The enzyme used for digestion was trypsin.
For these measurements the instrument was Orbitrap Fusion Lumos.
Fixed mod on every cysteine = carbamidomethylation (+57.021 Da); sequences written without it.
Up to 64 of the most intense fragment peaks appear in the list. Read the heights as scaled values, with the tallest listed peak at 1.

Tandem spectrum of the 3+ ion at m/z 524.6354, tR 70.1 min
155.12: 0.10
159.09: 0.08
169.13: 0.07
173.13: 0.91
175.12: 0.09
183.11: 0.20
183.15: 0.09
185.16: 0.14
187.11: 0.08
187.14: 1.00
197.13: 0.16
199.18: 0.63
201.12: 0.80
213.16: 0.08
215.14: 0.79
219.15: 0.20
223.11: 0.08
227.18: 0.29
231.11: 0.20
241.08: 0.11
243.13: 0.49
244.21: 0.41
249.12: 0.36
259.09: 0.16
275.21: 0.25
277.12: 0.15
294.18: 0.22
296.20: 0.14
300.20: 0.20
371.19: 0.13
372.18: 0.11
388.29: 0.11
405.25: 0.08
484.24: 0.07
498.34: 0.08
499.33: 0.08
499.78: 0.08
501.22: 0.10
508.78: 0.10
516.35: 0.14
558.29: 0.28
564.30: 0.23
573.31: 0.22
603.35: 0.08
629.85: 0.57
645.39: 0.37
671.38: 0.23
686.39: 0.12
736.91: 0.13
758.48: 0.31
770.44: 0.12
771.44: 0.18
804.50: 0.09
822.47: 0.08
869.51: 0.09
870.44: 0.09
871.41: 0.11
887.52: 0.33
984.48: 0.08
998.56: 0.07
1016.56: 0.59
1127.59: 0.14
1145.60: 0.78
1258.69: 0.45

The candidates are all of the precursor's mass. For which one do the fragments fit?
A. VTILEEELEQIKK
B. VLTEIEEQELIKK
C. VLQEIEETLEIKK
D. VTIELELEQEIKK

Option A.

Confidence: 0.99
Fragment matches:
ion	m/z
a2	173.13
b2-H2O	183.11
internal-TI-CO	187.14
internal-TI-H2O	197.13
internal-IL-CO	199.18
b2	201.12
internal-TI	215.14
internal-IL	227.18
internal-EE-H2O	241.08
internal-LE	243.13
internal-EE	259.09
y2	275.21
b3-H2O	296.20
internal-LEQ	371.19
internal-LEE	372.18
y3	388.29
y4-H2O	498.34
y4-NH3	499.33
y8-H2O++	499.78
internal-LEEE	501.22
y8++	508.78
y4	516.35
y9-H2O++	564.30
y9++	573.31
y10++	629.85
y5	645.39
y11++	686.39
y12++	736.91
y6	758.48
y7-H2O	869.51
y7	887.52
y8-H2O	998.56
y8	1016.56
y9-H2O	1127.59
y9	1145.60
y10	1258.69